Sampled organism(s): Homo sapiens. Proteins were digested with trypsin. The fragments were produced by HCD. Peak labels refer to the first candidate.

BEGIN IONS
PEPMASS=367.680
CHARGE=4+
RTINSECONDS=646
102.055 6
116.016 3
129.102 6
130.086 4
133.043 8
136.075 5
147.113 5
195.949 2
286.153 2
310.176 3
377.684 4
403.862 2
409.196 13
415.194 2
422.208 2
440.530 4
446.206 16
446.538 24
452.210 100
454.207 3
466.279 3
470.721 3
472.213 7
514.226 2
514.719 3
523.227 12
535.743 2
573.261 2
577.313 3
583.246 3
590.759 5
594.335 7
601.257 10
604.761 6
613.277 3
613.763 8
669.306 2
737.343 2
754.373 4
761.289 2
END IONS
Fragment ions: y1 = 147.113; y2 = 310.176; y3 = 466.279; y4 = 594.335; y5 = 754.373; y5²⁺ = 377.684; y7²⁺ = 470.721; y9³⁺ = 409.196; y10³⁺ = 452.210; y1-H2O = 129.102; y1-NH3 = 130.086; y4-NH3 = 577.313; y5-NH3 = 737.343; int ER = 286.153; int ERE = 415.194; int EREG = 472.213; imm E = 102.055; imm C(cam) = 133.043; imm Y = 136.075
ID: IEREGEC[Carbamidomethyl]QRYK
Confidence: 0.99
Runners-up: none
Mods: carbamidomethylation on C7 | Monoisotopic mass: 1466.6936 Da | Intensity explained: 62% | Protein match: Poly [ADP-ribose] polymerase 1 (PARP1, P09874) | Taxon: Homo sapiens | Neutral mass: 1466.691 Da | Order not fixed by the main ion series: R3-E4, G5-E6